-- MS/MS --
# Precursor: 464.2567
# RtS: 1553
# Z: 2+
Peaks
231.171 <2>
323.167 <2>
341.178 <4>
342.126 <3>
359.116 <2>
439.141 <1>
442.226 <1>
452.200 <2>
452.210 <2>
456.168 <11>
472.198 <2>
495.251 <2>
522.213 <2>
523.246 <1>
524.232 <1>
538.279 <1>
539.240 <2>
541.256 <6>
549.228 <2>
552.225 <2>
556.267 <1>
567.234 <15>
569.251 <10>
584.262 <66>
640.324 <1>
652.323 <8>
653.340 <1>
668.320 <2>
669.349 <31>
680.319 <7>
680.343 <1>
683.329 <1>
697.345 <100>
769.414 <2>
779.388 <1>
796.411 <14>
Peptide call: KPDENIVL, 95%
Intensity explained: 88% | Bond coverage: 4 of 7 | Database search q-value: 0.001 | Protein match: Laccase BP76 (A0A0S3AND7) | Position in protein: 427-434 | Neutral mass: 926.499 Da | Peptide ends: one end was not made by the enzyme | Residues whose order the peaks leave open: K1-D3, E4-N5
Explained peaks:
231.171,y2
341.178,b3
584.262,b5
697.345,b6
796.411,b7
323.167,b3-H2O
452.210,b4-H2O
567.234,b5-NH3
680.319,b6-NH3
779.388,b7-NH3
556.267,a5
669.349,a6
342.126,internal PDE
359.116,internal DEN
456.168,internal PDEN
472.198,internal DENI
569.251,internal PDENI
668.320,internal PDENIV

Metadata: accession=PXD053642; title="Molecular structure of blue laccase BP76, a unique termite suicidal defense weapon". The biological material was derived from Neocapritermes taracua. Recorded for this sample: material: purified blue laccase BP76 protein; extract: LysC and trypsin digest. Proteins were proteolysed with trypsin. Note that the instrument was timsTOF SCP.